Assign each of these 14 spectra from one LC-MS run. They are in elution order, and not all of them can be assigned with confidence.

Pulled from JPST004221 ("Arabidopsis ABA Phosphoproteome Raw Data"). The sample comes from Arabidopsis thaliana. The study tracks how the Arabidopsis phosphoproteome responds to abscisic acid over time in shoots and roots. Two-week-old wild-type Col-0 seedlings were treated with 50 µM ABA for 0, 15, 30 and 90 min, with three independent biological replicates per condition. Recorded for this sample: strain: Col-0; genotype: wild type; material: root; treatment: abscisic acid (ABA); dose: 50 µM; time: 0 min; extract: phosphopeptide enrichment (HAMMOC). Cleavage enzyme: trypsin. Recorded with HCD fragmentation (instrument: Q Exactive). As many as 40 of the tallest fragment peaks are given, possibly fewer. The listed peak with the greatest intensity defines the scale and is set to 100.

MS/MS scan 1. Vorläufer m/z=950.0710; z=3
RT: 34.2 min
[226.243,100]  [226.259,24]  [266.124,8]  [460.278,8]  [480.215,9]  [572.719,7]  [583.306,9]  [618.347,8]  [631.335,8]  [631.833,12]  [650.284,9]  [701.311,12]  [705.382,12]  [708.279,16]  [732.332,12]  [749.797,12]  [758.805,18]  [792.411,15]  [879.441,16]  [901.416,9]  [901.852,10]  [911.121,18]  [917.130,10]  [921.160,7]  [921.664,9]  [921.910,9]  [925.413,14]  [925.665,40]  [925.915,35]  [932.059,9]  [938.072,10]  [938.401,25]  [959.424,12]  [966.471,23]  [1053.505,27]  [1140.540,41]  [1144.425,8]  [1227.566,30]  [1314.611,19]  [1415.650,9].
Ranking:
  HQYTTTS(+79.97)SASSTTTSSSSSSSSSAEALK, 50%
  HQYTTTSS(+79.97)ASSTTTSSSSSSSSSAEALK, 40%
Assignments for the first candidate:
m/z 266.124: b2
m/z 460.278: y4
m/z 480.215: b9-H3PO4++
m/z 572.719: b10++
m/z 618.347: y6
m/z 705.382: y7
m/z 708.279: b13-H2O++
m/z 732.332: b6
m/z 758.805: b14-H2O++
m/z 792.411: y8
m/z 879.441: y9
m/z 959.424: b9-H3PO4
m/z 966.471: y10
m/z 1053.505: y11
m/z 1140.540: y12
m/z 1144.425: b10
m/z 1227.566: y13
m/z 1314.611: y14
m/z 1415.650: y15

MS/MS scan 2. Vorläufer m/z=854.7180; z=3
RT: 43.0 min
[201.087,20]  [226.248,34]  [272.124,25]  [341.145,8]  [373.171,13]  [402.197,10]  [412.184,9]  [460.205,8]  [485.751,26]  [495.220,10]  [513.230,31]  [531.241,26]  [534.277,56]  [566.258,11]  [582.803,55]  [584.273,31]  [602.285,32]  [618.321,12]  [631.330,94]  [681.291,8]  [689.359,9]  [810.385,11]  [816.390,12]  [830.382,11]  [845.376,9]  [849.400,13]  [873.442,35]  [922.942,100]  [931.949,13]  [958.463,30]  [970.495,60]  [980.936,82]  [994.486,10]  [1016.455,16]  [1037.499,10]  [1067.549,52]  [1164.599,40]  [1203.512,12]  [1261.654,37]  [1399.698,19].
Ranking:
  AEATSAAPSSSS(+79.97)SSPPPPPSASGPTTR, 40%
  AEATSAAPSSS(+79.97)SSSPPPPPSASGPTTR, 25%
  AEATSAAPSSSSSS(+79.97)PPPPPSASGPTTR, 15%
  AEATSAAPSS(+79.97)SSSSPPPPPSASGPTTR, 10%
  other, 10%
Assignments for the first candidate:
m/z 201.087: b2
m/z 272.124: b3
m/z 373.171: b4
m/z 460.205: b5
m/z 485.751: y10++
m/z 513.230: b6-H2O
m/z 531.241: b6
m/z 534.277: y11++
m/z 582.803: y12++
m/z 584.273: b7-H2O
m/z 618.321: y6
m/z 631.330: y13++
m/z 689.359: y7
m/z 845.376: y17++
m/z 873.442: y9
m/z 931.949: y20-H3PO4++
m/z 970.495: y10
m/z 980.936: y20++
m/z 1016.455: y21++
m/z 1067.549: y11
m/z 1164.599: y12
m/z 1203.512: b14-H3PO4
m/z 1261.654: y13

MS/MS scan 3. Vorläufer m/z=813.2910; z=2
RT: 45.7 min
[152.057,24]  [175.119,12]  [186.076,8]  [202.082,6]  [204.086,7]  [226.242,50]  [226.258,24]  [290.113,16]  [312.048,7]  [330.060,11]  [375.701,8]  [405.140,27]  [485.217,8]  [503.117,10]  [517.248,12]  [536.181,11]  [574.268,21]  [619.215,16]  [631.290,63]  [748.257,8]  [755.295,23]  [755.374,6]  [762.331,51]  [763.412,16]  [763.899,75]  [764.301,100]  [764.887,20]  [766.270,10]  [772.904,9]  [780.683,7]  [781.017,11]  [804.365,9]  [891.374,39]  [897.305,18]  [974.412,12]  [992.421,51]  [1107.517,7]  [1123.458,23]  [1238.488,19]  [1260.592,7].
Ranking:
  S(+79.97)YGDMTEMGGGGGGGGR, 99%
Elemental formula: C59H93N20O28PS2
Assignments:
m/z 175.119: y1
m/z 290.113: b3-H3PO4
m/z 405.140: b4-H3PO4
m/z 503.117: b4
m/z 517.248: y7
m/z 536.181: b5-H3PO4
m/z 574.268: y8
m/z 631.290: y9
m/z 762.331: y10
m/z 764.301: precursor-H3PO4++
m/z 766.270: b7-H3PO4
m/z 891.374: y11
m/z 897.305: b8-H3PO4
m/z 974.412: y12-H2O
m/z 992.421: y12
m/z 1123.458: y13
m/z 1238.488: y14

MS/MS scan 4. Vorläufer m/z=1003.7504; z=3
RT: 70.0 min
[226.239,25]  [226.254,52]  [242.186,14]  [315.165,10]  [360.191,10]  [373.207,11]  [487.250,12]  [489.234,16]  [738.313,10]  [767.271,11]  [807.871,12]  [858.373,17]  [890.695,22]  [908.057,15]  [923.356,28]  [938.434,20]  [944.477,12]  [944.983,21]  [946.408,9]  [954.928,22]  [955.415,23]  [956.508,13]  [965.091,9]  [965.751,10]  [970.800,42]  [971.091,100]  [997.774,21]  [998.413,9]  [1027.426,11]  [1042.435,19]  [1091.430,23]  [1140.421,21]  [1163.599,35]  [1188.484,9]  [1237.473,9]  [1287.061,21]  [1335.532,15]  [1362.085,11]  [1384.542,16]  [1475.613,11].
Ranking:
  KLPVYEPSLSEDEEDS(+79.97)GS(+79.97)ERDNPEK, 15%
  KLPVYEPSLS(+79.97)EDEEDS(+79.97)GSERDNPEK, 10%
  KLPVYEPS(+79.97)LSEDEEDS(+79.97)GSERDNPEK, 10%
  KLPVYEPS(+79.97)LS(+79.97)EDEEDSGSERDNPEK, 10%
  other, 55%
Assignments for the first candidate:
m/z 242.186: b2
m/z 360.191: PVY internal
m/z 373.207: y3
m/z 487.250: y4
m/z 489.234: PVYE internal
m/z 923.356: y23+++
m/z 971.091: precursor-H3PO4+++
m/z 1091.430: y19-H3PO4++
m/z 1140.421: y19++
m/z 1237.473: y21-H3PO4++
m/z 1335.532: y23-H3PO4++
m/z 1384.542: y23++

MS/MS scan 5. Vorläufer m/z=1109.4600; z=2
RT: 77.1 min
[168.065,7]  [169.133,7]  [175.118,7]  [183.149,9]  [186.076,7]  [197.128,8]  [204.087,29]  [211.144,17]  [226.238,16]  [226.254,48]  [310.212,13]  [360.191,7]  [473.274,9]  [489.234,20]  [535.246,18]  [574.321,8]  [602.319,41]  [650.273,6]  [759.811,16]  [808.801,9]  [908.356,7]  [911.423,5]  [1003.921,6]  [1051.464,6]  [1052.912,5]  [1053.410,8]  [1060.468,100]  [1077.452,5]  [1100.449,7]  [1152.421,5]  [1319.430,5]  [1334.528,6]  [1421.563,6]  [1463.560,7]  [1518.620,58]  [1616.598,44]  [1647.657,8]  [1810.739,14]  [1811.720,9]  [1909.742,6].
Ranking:
  LPVYEPSLS(+79.97)EDEEDSGSER, 98%
Elemental formula: C89H137N22O42P
Assignments:
m/z 169.133: PV-CO internal
m/z 175.118: y1
m/z 183.149: a2
m/z 197.128: PV internal
m/z 211.144: b2
m/z 310.212: b3
m/z 360.191: PVY internal
m/z 473.274: b4
m/z 489.234: PVYE internal
m/z 535.246: y5
m/z 574.321: a5
m/z 602.319: b5
m/z 650.273: y6
m/z 759.811: y14-H3PO4++
m/z 808.801: y14++
m/z 908.356: y8
m/z 1003.921: y18-H3PO4++
m/z 1052.912: y18++
m/z 1053.410: y18++ 13C
m/z 1060.468: precursor-H3PO4++
m/z 1100.449: precursor-H2O++
m/z 1152.421: y10
m/z 1319.430: y11
m/z 1334.528: y12-H3PO4
m/z 1518.620: y14-H3PO4
m/z 1616.598: y14
m/z 1647.657: y15-H3PO4
m/z 1810.739: y16-H3PO4

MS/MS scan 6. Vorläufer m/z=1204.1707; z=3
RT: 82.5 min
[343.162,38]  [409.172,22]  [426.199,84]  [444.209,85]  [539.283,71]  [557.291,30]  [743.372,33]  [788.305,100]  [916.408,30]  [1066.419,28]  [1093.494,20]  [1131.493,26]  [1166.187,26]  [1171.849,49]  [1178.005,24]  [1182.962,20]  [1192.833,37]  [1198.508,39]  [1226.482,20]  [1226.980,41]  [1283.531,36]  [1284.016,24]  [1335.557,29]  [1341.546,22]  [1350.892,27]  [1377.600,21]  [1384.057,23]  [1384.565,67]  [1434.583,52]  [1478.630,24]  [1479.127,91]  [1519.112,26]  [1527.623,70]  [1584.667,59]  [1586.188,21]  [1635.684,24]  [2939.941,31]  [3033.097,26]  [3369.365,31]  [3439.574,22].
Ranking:
  DNLTLWTSDISEEGGDDAHKT(+79.97)NGSAKPGAGGDDAE, 60%
  DNLTLWTSDIS(+79.97)EEGGDDAHKTNGSAKPGAGGDDAE, 20%
  other, 20%
Assignments for the first candidate:
m/z 343.162: b3
m/z 426.199: b4-H2O
m/z 444.209: b4
m/z 539.283: b5-H2O
m/z 557.291: b5
m/z 743.372: b6
m/z 788.305: y9
m/z 916.408: y10
m/z 1131.493: y13
m/z 1182.962: y24++
m/z 1198.508: precursor-NH3+++
m/z 1226.482: y25++
m/z 1226.980: y25++ 13C
m/z 1384.057: y28++
m/z 1384.565: y28++ 13C
m/z 1434.583: y29++
m/z 1478.630: y30-H3PO4++
m/z 1519.112: y30-NH3++
m/z 1527.623: y30++

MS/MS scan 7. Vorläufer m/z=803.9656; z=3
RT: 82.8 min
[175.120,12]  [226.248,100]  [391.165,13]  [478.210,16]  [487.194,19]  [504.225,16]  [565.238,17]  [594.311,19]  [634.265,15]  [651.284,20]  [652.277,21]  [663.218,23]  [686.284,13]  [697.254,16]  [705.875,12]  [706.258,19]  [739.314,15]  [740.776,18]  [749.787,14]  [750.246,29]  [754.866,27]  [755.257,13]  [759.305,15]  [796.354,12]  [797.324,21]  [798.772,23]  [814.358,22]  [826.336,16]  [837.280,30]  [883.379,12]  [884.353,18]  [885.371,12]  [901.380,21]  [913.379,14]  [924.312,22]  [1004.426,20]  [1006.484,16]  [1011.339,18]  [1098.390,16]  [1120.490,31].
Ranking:
  FGGNQFYSPS(+79.97)FSSSSSSSS(+79.97)M(+15.99)R, 45%
  FGGNQFYSPS(+79.97)FSSSSSSS(+79.97)SM(+15.99)R, 35%
  FGGNQFYSPS(+79.97)FSSSSSS(+79.97)SSM(+15.99)R, 5%
  other, 15%
Assignments for the first candidate:
m/z 175.120: y1
m/z 478.210: y4-H3PO4
m/z 487.194: b5-NH3
m/z 504.225: b5
m/z 565.238: y5-H3PO4
m/z 634.265: b6-NH3
m/z 651.284: b6
m/z 652.277: y6-H3PO4
m/z 663.218: y5
m/z 706.258: y13-H3PO4++
m/z 739.314: y7-H3PO4
m/z 749.787: y14-H3PO4++
m/z 750.246: y6
m/z 755.257: y13++
m/z 796.354: b7-H2O
m/z 797.324: b7-NH3
m/z 798.772: y14++
m/z 814.358: b7
m/z 826.336: y8-H3PO4
m/z 837.280: y7
m/z 883.379: b8-H2O
m/z 884.353: b8-NH3
m/z 901.380: b8
m/z 913.379: y9-H3PO4
m/z 924.312: y8
m/z 1011.339: y9
m/z 1098.390: y10

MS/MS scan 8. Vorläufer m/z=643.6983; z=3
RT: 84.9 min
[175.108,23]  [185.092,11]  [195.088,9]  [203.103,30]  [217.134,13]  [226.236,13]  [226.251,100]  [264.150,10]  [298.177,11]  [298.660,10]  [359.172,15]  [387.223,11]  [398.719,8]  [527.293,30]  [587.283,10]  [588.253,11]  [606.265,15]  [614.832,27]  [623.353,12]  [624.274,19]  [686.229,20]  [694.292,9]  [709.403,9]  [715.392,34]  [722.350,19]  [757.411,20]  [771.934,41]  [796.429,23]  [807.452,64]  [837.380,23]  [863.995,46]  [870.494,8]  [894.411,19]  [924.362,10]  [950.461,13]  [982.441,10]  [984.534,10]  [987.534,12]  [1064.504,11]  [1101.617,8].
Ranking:
  TTIAIDTILNQKQINSR, 90%
Elemental formula: C82H145N25O28
Assignments:
m/z 175.108: a2
m/z 185.092: b2-H2O
m/z 203.103: b2
m/z 298.177: b3-H2O
m/z 359.172: y3-NH3
m/z 387.223: b4
m/z 715.392: y12++
m/z 771.934: y13++
m/z 807.452: y14++
m/z 863.995: y15++
m/z 987.534: y8

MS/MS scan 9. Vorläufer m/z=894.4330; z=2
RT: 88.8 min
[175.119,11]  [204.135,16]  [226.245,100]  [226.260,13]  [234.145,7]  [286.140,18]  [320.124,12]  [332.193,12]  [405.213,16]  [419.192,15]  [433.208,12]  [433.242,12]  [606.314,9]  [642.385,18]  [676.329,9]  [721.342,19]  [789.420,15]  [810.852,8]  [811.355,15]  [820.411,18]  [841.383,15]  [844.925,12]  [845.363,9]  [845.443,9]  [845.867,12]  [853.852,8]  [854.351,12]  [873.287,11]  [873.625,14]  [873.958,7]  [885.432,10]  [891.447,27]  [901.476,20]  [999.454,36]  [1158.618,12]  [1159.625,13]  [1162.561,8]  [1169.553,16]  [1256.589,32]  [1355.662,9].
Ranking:
  IDGFVSGIGTGGT(+79.97)ITGAGK, 90%
Elemental formula: C74H123N20O29P
Assignments:
m/z 204.135: y2
m/z 286.140: b3
m/z 320.124: DGF internal
m/z 332.193: y4
m/z 405.213: a4
m/z 419.192: DGFV internal
m/z 433.208: b4
m/z 433.242: y5
m/z 676.329: b7
m/z 789.420: b8
m/z 841.383: y9
m/z 845.443: precursor-H3PO4++
m/z 885.432: precursor-H2O++
m/z 901.476: y11-H3PO4
m/z 999.454: y11
m/z 1158.618: y14-H3PO4
m/z 1159.625: y14-H3PO4 13C
m/z 1169.553: y13
m/z 1256.589: y14
m/z 1355.662: y15

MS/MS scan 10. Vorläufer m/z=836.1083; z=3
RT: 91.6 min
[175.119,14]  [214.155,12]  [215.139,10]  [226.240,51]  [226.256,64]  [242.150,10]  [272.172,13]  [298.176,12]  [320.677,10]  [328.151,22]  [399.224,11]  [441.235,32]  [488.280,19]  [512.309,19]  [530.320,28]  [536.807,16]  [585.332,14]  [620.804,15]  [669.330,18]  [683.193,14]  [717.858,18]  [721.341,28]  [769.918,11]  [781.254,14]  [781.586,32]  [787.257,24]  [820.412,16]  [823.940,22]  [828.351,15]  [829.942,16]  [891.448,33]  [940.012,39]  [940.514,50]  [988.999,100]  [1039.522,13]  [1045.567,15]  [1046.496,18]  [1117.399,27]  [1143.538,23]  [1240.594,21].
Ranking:
  LTTLTPPGPPPPPPPPPPS(+79.97)PTTAAK, 60%
  LTTLTPPGPPPPPPPPPPSPTT(+79.97)AAK, 15%
  LTTLTPPGPPPPPPPPPPSPT(+79.97)TAAK, 15%
Assignments for the first candidate:
m/z 215.139: b2
m/z 298.176: b3-H2O
m/z 512.309: b5-H2O
m/z 530.320: b5
m/z 620.804: y12++
m/z 669.330: y13++
m/z 717.858: y14++
m/z 940.012: y20-H3PO4++
m/z 940.514: y20-H3PO4++ 13C
m/z 988.999: y20++
m/z 1039.522: y21++
m/z 1045.567: y11-H3PO4
m/z 1046.496: y10
m/z 1143.538: y11
m/z 1240.594: y12

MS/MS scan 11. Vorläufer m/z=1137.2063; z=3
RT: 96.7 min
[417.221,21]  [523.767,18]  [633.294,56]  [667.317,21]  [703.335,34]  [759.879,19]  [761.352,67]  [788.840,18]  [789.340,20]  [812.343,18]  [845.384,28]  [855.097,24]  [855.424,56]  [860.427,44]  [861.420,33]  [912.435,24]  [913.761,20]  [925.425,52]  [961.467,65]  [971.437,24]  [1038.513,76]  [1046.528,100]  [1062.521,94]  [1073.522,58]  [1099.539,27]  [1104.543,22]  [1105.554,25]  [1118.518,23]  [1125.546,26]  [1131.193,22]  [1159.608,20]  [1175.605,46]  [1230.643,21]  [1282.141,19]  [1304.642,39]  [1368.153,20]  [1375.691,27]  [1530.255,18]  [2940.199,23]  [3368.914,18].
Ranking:
  AS(+79.97)LGNEEELIKPPESATSTAELTTVQSENQR, 90%
Elemental formula: C138H230N39O59P
Assignments:
m/z 417.221: y3
m/z 633.294: y5
m/z 761.352: y6
m/z 812.343: b8-H3PO4
m/z 860.427: y7
m/z 925.425: b9-H3PO4
m/z 961.467: y8
m/z 1038.513: b10-H3PO4
m/z 1062.521: y9
m/z 1073.522: y20++
m/z 1104.543: precursor-H3PO4+++
m/z 1125.546: b22-H3PO4++
m/z 1131.193: precursor-H2O+++
m/z 1175.605: y10
m/z 1304.642: y11
m/z 1375.691: y12

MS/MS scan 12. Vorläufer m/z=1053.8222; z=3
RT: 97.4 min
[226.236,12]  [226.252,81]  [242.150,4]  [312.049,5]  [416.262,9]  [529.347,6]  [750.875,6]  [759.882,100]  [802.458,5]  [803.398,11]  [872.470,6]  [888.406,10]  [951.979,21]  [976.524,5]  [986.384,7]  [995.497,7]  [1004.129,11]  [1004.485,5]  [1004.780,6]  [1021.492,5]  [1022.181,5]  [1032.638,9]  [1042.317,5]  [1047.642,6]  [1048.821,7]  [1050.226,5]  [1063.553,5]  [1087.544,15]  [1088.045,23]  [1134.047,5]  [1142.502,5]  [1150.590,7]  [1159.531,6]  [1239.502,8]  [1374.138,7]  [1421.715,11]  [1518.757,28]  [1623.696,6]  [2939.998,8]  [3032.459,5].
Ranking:
  IQTTS(+79.97)SSSNPSSPLSSPPSSSSSSSWIQIR, 20%
  IQTTSS(+79.97)SSNPSSPLSSPPSSSSSSSWIQIR, 20%
  IQTTSSS(+79.97)SNPSSPLSSPPSSSSSSSWIQIR, 15%
  IQT(+79.97)TSSSSNPSSPLSSPPSSSSSSSWIQIR, 10%
  other, 35%
Assignments for the first candidate:
m/z 242.150: b2
m/z 416.262: y3
m/z 529.347: y4
m/z 750.875: y14-H2O++
m/z 759.882: y14++
m/z 802.458: y6
m/z 803.398: y15++
m/z 872.470: y7-NH3
m/z 888.406: b9-H3PO4
m/z 951.979: y18++
m/z 976.524: y8
m/z 986.384: b9
m/z 995.497: y19++
m/z 1063.553: y9
m/z 1087.544: y21++
m/z 1088.045: y21++ 13C
m/z 1150.590: y10
m/z 1159.531: b12-H3PO4
m/z 1421.715: y13
m/z 1518.757: y14
m/z 1623.696: b16-H2O

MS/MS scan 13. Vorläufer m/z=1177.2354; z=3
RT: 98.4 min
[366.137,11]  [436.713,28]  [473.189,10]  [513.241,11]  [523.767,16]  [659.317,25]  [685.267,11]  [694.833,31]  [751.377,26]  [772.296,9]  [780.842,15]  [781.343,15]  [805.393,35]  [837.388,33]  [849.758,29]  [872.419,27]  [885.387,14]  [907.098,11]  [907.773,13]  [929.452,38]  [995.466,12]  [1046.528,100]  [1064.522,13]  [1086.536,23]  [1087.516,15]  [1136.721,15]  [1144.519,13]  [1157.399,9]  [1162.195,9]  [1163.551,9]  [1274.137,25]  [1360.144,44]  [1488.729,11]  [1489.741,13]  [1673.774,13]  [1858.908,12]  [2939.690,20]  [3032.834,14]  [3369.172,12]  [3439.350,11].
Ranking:
  QQQQQQQQQFLQMPGQSPQAQMNIFQQQR, 60%
  other, 40%
Assignments:
m/z 513.241: b4
m/z 872.419: y15-NH3++
m/z 929.452: y16++
m/z 1064.522: y8
m/z 1488.729: y12
m/z 1489.741: y12 13C

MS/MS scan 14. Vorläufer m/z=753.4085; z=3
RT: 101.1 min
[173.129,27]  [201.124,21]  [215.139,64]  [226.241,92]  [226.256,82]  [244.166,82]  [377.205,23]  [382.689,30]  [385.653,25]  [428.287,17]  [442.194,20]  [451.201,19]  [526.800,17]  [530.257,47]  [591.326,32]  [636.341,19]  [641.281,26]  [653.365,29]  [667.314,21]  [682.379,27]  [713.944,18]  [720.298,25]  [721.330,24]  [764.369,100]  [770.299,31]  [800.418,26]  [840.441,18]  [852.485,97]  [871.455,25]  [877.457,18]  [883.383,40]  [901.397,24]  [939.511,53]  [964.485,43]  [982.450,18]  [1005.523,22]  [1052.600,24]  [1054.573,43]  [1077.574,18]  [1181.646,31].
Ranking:
  DDGTLKPLVIELSLPHPNGDK, 90%
Elemental formula: C100H164N26O33
Assignments:
m/z 382.689: y7++
m/z 526.800: b10++
m/z 530.257: y5
m/z 591.326: b11++
m/z 667.314: y6
m/z 682.379: b13-H2O++
m/z 764.369: y7
m/z 840.441: b8
m/z 877.457: y8
m/z 939.511: b9
m/z 964.485: y9
m/z 1052.600: b10
m/z 1077.574: y10
m/z 1181.646: b11